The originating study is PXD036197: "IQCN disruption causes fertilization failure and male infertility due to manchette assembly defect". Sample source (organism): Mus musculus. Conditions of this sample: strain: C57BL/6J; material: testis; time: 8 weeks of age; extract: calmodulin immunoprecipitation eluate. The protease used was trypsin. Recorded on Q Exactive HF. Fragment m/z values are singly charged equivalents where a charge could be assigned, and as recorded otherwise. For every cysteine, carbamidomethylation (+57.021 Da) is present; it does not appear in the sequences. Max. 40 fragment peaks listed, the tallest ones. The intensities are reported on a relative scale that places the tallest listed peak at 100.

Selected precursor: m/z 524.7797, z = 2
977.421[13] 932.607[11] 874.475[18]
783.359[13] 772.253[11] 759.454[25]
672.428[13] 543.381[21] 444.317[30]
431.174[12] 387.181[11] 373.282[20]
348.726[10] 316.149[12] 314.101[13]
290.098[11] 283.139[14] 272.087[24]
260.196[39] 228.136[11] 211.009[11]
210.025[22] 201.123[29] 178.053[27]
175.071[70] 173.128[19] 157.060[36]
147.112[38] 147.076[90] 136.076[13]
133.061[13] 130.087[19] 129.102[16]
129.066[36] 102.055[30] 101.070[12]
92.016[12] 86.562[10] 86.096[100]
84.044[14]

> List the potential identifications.
1. SSDSEVAILK (prob. 99%)

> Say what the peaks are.
84.044 immonium E-H2O, 86.096 immonium L/I, 102.055 immonium E, 129.102 y1-H2O, 130.087 y1-NH3, 147.076 a2, 147.112 y1, 157.060 b2-H2O, 175.071 b2, 260.196 y2, 272.087 b3-H2O, 290.098 b3, 316.149 internal-SEV, 373.282 y3, 431.174 internal-DSEV, 444.317 y4, 543.381 y5, 672.428 y6, 759.454 y7, 874.475 y8

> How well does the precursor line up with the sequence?
The calculated m/z equals 524.7797; accordingly, the error equals 0.0 ppm.

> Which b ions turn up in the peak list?
b2 and b3.

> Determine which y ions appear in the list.
y1, y2, y3, y4, y5, y6, y7 and y8.

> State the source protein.
High affinity immunoglobulin gamma Fc receptor I (Fcgr1, P26151), residues 157 to 166.